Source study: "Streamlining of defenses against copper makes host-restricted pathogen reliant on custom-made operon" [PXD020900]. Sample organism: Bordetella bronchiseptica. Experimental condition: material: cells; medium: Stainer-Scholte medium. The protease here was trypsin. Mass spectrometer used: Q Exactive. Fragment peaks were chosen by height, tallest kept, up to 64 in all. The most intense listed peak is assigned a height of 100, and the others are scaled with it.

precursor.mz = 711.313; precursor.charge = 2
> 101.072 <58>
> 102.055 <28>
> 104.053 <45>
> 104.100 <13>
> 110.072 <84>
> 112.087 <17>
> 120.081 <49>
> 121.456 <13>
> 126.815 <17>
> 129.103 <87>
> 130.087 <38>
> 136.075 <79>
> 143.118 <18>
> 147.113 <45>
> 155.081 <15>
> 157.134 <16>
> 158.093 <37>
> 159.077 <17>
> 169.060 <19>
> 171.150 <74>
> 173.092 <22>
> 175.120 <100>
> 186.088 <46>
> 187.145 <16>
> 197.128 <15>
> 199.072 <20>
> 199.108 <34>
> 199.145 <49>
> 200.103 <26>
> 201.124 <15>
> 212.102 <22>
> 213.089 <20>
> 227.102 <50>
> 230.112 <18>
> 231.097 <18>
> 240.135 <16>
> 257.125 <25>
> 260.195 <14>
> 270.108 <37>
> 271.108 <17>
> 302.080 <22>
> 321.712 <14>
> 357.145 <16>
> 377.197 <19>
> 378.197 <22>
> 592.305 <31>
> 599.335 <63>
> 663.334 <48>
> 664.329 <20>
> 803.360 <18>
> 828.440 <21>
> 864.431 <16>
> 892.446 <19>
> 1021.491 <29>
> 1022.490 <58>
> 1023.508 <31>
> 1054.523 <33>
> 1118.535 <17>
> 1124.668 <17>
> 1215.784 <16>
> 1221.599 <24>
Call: MGDPETQPIMM[Oxidation]R [uncertain, 45%]; or MGDPETQPIM[Oxidation]MR [uncertain, 45%]
Assignments, assuming the first:
immonium Q: 101.072
immonium E: 102.055
immonium M: 104.053
immonium R-NH3: 112.087
y1-NH3: 158.093
y1: 175.120
y5-CH4SO: 599.335
y5: 663.334
y7-CH4SO: 828.440
y7: 892.446
y8: 1021.491
y9: 1118.535